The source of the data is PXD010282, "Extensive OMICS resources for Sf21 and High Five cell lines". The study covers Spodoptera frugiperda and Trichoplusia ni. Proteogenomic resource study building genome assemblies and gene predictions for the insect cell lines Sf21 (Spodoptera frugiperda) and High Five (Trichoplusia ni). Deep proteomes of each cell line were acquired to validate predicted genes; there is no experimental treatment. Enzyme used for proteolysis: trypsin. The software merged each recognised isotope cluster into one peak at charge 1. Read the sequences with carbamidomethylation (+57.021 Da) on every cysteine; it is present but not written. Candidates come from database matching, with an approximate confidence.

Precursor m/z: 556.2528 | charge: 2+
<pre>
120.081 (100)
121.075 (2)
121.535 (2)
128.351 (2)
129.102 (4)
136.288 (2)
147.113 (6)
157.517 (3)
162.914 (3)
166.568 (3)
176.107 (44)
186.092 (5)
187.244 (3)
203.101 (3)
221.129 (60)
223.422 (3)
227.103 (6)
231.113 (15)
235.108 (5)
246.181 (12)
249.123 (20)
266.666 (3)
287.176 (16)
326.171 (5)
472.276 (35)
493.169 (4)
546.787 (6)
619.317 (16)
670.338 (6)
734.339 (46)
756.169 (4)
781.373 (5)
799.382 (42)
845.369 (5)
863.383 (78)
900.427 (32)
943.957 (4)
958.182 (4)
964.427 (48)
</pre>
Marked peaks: 120.081 = immonium F, 863.383 = y7, 221.129 = a2, 964.427 = y8, 734.339 = y6, 799.382 = y7-CH4SO, 472.276 = y4, 900.427 = y8-CH4SO, 249.123 = b2, 619.317 = y5, 231.113 = b2-H2O, 246.181 = y2, 227.103 = int PE, 670.338 = y6-CH4SO, 147.113 = y1, 845.369 = y7-H2O, 326.171 = int PEV, 129.102 = y1-H2O
Call: FTEDM[+15.9949]PEVK
P(correct): 0.99
Lower-ranked matches: none
Molecular formula: C48H74N10O18S
Monoisotopic mass: 1110.4903 Da
Explained intensity: 81%
Bonds covered: 7 of 8
From protein: Protein lap4 isoform X1 (LOC113496801, A0A7E5VUW9)
Taxon: Trichoplusia ni
Observed mass: 1110.491 Da
Residues the ladder does not order: P6-E7